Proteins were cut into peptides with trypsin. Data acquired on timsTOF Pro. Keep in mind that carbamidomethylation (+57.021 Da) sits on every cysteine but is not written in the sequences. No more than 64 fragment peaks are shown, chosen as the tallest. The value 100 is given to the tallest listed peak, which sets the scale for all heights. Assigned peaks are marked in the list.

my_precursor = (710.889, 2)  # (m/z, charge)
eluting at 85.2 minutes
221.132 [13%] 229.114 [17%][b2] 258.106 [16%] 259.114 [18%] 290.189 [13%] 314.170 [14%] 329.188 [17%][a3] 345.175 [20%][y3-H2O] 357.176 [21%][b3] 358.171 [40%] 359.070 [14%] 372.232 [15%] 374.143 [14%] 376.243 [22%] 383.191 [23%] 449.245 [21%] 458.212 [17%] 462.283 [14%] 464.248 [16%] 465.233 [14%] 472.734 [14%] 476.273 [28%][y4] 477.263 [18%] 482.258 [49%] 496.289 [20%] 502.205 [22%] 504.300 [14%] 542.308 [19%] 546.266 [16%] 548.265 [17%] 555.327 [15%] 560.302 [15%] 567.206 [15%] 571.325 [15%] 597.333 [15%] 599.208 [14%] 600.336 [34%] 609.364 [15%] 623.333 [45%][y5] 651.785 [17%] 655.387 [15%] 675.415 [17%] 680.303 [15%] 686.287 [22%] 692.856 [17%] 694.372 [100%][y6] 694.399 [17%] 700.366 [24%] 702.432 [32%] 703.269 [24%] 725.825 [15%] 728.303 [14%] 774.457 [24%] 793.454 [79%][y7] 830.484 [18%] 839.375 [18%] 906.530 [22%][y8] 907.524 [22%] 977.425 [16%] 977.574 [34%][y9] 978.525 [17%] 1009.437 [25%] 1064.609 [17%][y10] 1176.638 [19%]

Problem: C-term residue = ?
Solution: Lysine, symbol K.

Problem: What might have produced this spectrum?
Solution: VEQSALVAFLESK
Probability: 99%

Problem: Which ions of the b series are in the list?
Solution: b2 and b3.